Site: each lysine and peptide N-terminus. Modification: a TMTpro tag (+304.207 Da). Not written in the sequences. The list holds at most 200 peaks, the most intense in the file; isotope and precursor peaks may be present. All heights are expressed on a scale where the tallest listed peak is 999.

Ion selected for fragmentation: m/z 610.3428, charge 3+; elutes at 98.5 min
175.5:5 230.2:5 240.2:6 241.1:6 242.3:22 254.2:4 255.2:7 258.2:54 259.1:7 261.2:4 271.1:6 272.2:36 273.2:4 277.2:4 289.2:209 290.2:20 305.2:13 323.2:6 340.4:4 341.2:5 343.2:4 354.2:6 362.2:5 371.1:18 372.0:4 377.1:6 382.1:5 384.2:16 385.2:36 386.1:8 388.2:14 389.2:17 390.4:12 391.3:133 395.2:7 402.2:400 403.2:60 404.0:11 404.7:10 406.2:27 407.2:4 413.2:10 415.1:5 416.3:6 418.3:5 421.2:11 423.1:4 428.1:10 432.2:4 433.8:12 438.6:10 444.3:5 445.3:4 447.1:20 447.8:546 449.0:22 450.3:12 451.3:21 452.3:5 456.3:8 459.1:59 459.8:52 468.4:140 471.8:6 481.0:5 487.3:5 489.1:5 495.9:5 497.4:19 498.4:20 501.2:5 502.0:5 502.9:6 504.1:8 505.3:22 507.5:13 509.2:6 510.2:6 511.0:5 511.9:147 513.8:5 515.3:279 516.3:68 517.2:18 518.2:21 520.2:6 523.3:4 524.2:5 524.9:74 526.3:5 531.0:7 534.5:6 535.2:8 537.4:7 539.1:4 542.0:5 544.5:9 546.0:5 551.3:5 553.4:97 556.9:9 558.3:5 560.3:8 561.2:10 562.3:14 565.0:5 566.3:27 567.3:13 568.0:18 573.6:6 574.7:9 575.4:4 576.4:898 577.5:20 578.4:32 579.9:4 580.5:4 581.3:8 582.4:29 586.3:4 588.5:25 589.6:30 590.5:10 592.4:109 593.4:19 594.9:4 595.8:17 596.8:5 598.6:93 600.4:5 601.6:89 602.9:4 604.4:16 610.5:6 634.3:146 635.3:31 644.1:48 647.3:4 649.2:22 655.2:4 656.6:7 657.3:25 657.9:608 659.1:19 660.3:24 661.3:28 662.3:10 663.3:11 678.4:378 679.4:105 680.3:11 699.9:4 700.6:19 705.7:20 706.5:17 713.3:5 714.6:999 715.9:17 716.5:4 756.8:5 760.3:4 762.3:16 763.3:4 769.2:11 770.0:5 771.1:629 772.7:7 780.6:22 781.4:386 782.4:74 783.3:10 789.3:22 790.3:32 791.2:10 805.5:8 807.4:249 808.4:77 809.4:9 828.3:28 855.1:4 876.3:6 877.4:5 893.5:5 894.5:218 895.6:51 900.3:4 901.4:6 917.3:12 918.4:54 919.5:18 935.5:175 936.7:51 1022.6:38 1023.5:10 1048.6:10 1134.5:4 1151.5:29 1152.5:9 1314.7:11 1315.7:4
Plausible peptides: {"TVEFLQEYIINR": "99%"}
Chemical formula: C78[13C]7H134N18[15N]2O24; Theoretical neutral mass: 1828.0055 Da; Precursor error: +0.6 ppm; Share of listed intensity explained: 78%; Cleavages seen: 10 of 11; Species: Mus musculus; Measured neutral mass: 1828.007 Da; Stretches of unproven order: N11-R12
Fragment ions: y4^2 (258.2); y2-17 (272.2); y2 (289.2); y3-17 (385.2); y3-17 13C (386.1); b4^2 (391.3); y3 (402.2); y3 13C (403.2); b1 (406.2); b1 13C (407.2); b5^2 (447.8); y7^2 (468.4); b2 (505.3); b6^2 (511.9); y4 (515.3); y4 13C (516.3); y8^2 (524.9); b7^2 (576.4); y9^2 (598.6); b3 (634.3); b3 13C (635.3); b8^2 (657.9); y5-18 (660.3); y5 (678.4); y5 13C (679.4); b9^2 (714.6); b10^2 (771.1); b4 (781.4); b4 13C (782.4); y6 (807.4); y6 13C (808.4); b5 (894.5); b5 13C (895.6); y7 (935.5); y7 13C (936.7); b6 (1022.6); b6 13C (1023.5); b7 (1151.5); b7 13C (1152.5)

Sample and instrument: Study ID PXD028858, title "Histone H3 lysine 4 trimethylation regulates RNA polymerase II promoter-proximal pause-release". Sampled organism(s): Mus musculus. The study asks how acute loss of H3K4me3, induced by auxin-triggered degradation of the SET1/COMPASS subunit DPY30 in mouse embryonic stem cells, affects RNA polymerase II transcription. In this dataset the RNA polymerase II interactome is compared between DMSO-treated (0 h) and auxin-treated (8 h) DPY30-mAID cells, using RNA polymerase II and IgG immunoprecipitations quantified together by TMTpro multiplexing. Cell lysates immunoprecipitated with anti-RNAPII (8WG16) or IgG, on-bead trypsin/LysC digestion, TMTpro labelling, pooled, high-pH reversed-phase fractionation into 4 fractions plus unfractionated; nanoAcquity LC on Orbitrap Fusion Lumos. The sample: strain: E14 embryonic stem cells, DPY30-mAID; material: cells; extract: immunoprecipitate; mixed conditions: vehicle (DMSO) 0 h and auxin 8 h; anti-RNA polymerase II and IgG control pull-downs. The proteins had been digested by trypsin. Fragmentation: CID; instrument: Orbitrap Fusion Lumos. Fragments were measured at unit resolution, so match them within 0.5 m/z.